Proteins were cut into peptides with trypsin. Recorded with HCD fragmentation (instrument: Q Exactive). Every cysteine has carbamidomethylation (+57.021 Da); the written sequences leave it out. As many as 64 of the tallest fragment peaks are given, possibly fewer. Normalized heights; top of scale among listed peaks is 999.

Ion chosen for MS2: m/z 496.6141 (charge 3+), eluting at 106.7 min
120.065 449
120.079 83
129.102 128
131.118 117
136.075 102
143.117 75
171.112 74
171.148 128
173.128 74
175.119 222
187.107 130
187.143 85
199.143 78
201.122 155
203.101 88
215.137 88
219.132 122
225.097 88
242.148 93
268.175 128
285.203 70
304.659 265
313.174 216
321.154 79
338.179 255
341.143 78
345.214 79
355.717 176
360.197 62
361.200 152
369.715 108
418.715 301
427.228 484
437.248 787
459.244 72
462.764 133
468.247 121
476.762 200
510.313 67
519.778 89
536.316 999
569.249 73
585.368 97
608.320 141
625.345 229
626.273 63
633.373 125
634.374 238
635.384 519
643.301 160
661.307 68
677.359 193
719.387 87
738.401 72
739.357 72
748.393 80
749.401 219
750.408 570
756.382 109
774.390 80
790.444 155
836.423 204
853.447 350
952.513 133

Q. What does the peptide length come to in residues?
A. Peptide length = 12 residues.

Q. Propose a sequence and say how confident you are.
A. KRPQDLDVVVYR (almost certain, 99%)

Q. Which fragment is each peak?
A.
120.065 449 ?
120.079 83 ?
129.102 128 ?
131.118 117 ?
136.075 102 imm Y
143.117 75 ?
171.112 74 ?
171.148 128 int. VV-CO
173.128 74 ?
175.119 222 y1
187.107 130 ?
187.143 85 ?
199.143 78 int. VV
201.122 155 ?
203.101 88 ?
215.137 88 ?
219.132 122 y3++
225.097 88 ?
242.148 93 ?
268.175 128 b2-NH3
285.203 70 b2
304.659 265 b5-NH3++
313.174 216 b5++
321.154 79 y2-NH3
338.179 255 y2
341.143 78 int. PQD
345.214 79 ?
355.717 176 ?
360.197 62 ?
361.200 152 b6-NH3++
369.715 108 b6++
418.715 301 b7-NH3++
427.228 484 b7++
437.248 787 y3
459.244 72 ?
462.764 133 ?
468.247 121 b8-NH3++
476.762 200 b8++
510.313 67 b4
519.778 89 ?
536.316 999 y4
569.249 73 ?
585.368 97 ?
608.320 141 b5-NH3
625.345 229 b5
626.273 63 ?
633.373 125 ?
634.374 238 ?
635.384 519 y5
643.301 160 ?
661.307 68 ?
677.359 193 ?
719.387 87 ?
738.401 72 ?
739.357 72 ?
748.393 80 ?
749.401 219 ?
750.408 570 y6
756.382 109 ?
774.390 80 ?
790.444 155 ?
836.423 204 b7-NH3
853.447 350 b7
952.513 133 b8

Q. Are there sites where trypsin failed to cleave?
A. 1, on the C-terminal side of K1.

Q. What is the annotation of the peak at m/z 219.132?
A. The peak at m/z 219.132 belongs to y3++, i.e. the last 3 residues (VYR), charge 2+.

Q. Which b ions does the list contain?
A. b2, b4, b5, b6, b7 and b8.